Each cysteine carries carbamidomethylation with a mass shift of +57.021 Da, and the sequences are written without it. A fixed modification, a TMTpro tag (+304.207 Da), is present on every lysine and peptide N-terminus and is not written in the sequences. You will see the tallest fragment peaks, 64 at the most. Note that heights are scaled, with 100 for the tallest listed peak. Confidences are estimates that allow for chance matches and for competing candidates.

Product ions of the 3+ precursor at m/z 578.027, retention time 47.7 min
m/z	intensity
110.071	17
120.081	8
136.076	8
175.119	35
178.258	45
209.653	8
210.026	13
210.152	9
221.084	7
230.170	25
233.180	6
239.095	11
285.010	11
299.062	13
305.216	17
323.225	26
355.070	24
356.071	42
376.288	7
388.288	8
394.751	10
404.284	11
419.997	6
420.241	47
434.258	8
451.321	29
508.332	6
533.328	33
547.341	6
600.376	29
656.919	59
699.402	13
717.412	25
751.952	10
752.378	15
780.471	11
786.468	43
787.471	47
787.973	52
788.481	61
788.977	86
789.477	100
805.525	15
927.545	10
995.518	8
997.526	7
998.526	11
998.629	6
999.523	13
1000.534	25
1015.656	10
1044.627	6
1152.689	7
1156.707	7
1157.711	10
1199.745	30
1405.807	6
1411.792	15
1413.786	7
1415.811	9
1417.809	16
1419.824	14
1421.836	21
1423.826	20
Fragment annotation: 175.12 y1; 305.22 whole tag; 394.75 y4-NH3^2; 420.24 b1; 508.33 y6^2; 533.33 b2; 600.38 y8^2; 656.92 y9^2; 699.40 b4-H2O; 717.41 b4; 805.53 y4; 927.55 b6; 998.63 y6-NH3; 1015.66 y6; 1199.75 y8
Best hit: DLPSPLPTKR (99%)
PTMs: only the fixed ones
Formula: C66[13C]14H136N16[15N]4O21
Intensity explained: 26%
Backbone bonds with an ion: 5 of 9
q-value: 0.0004
Organism: Mus musculus
Neutral mass: 1731.059 Da
Residues the ladder does not order: P3-S4, P5-L6, P7-K9

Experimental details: The specimen is from Mus musculus. The sample: material: heart. The enzyme used for digestion was trypsin. The fragmentation method was HCD, and the measurements were made on Orbitrap Fusion Lumos.